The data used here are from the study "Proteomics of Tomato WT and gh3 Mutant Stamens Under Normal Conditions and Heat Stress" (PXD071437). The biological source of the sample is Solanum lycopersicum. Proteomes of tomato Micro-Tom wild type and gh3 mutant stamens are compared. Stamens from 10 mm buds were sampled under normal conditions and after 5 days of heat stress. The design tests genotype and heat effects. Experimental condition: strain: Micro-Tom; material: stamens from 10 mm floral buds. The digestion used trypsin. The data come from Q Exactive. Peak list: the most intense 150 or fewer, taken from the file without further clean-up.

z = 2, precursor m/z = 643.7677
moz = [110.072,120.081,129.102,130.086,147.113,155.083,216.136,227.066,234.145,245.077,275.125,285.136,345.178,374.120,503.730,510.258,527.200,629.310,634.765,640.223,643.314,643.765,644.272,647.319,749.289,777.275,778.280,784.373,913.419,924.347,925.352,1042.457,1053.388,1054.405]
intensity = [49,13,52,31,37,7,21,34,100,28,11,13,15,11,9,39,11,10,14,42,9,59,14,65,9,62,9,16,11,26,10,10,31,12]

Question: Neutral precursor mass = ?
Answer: A neutral mass of 1285.521 Da follows from (m/z − 1.00728) × 2.

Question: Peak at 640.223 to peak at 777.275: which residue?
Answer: Here the gap is 137.052, a match for histidine (H) with its residue mass of 137.059.

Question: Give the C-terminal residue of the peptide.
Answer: K, lysine.

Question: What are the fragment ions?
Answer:
m/z 110.072: imm H
m/z 120.081: imm F
m/z 129.102: y1-H2O
m/z 130.086: y1-NH3
m/z 147.113: y1
m/z 216.136: y2-H2O
m/z 227.066: b2-H2O
m/z 234.145: y2
m/z 245.077: b2
m/z 275.125: internal-HH
m/z 285.136: internal-HF
m/z 345.178: y3-H2O
m/z 374.120: b3
m/z 510.258: y4
m/z 527.200: b8++
m/z 629.310: y5-H2O
m/z 634.765: p-H2O++
m/z 640.223: b5
m/z 643.765: p++
m/z 644.272: p++ 13C
m/z 647.319: y5
m/z 749.289: a6
m/z 777.275: b6
m/z 778.280: b6 13C
m/z 784.373: y6
m/z 913.419: y7
m/z 924.347: b7
m/z 925.352: b7 13C
m/z 1042.457: y8
m/z 1053.388: b8

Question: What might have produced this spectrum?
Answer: [Acetyl]-SDEEHHFESK
Probability correct: 99%

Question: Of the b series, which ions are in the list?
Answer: b2, b3, b5, b6, b7 and b8.

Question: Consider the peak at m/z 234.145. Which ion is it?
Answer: What appears at m/z 234.145 is y2, namely the last 2 residues (SK), charge 1+.